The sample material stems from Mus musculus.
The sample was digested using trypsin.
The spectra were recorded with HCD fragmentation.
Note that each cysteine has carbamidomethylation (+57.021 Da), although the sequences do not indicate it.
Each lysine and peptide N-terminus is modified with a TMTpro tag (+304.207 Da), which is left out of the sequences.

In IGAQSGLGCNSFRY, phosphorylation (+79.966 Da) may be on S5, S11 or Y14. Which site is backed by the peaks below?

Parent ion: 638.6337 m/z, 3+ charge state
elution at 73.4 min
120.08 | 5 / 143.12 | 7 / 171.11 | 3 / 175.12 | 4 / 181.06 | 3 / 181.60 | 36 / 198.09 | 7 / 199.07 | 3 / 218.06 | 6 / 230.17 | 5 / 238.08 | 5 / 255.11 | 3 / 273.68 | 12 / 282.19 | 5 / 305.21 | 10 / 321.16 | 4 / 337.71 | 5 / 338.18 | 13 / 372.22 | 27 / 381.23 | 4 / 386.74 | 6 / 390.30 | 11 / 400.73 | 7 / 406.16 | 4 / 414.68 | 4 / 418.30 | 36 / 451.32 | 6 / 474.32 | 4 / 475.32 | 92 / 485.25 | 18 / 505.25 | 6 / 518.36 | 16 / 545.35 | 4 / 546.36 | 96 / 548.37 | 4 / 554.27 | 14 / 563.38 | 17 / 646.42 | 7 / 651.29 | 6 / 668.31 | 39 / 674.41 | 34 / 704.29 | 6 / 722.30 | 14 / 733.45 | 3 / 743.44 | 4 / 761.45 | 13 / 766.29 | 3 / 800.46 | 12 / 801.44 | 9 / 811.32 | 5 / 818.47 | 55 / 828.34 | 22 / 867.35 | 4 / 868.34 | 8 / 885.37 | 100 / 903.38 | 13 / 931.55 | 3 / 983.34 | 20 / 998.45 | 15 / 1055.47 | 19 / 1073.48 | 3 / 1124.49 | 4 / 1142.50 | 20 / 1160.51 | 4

The modification is placed on S11, which gives IGAQSGLGCNS[Phospho]FRY. The evidence from y2 at 338.18 and y3 at 485.25 fits S11 and not Y14. ion(s): b5 at 761.45, b6 at 818.47 and y7 at 983.34 | fits: S11 | does not fit: S5.

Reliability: 0.99
Peak identities:
- immonium F, 120.08
- GL-CO internal, 143.12
- GL internal, 171.11
- GC internal, 218.06
- intact tag, 305.21
- y2-NH3, 321.16
- y2, 338.18
- a1, 390.30
- y6-H3PO4++, 414.68
- b1, 418.30
- b2, 475.32
- y3, 485.25
- a3, 518.36
- b3, 546.36
- y4-H3PO4, 554.27
- a4, 646.42
- y5-H3PO4, 668.31
- b4, 674.41
- a5, 733.45
- b5-H2O, 743.44
- b5, 761.45
- y5, 766.29
- b6-H2O, 800.46
- b6-NH3, 801.44
- b6, 818.47
- y6-H3PO4, 828.34
- y7-H3PO4, 885.37
- b7, 931.55
- y7, 983.34
- y8-H3PO4, 998.45
- y9-H3PO4, 1055.47
- y10-H3PO4, 1142.50